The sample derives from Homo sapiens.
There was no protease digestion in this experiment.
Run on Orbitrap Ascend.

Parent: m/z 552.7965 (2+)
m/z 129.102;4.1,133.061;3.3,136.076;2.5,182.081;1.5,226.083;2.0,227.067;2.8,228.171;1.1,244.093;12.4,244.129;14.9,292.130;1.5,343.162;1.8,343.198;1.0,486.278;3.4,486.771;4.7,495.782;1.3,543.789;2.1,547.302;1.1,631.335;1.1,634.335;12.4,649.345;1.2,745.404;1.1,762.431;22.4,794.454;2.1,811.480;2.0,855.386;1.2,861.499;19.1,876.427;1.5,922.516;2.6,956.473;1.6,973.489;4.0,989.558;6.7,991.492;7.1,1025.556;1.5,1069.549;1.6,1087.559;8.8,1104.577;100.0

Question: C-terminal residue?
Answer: L/I, leucine or isoleucine.

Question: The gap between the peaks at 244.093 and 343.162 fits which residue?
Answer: The gap is 99.069, which matches valine (V), residue mass 99.068.

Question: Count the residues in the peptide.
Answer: Length: 9 residues.

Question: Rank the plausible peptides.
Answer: DQVKSRMQL 99%

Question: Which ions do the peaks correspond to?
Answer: 226.083 -> b2-H2O | 227.067 -> b2-NH3 | 244.093 -> b2 | 343.162 -> b3 | 486.278 -> y8-H2O++ | 486.771 -> y8-NH3++ | 543.789 -> precursor-H2O++ | 547.302 -> y4 | 634.335 -> y5 | 745.404 -> y6-NH3 | 762.431 -> y6 | 861.499 -> y7 | 973.489 -> b8 | 989.558 -> y8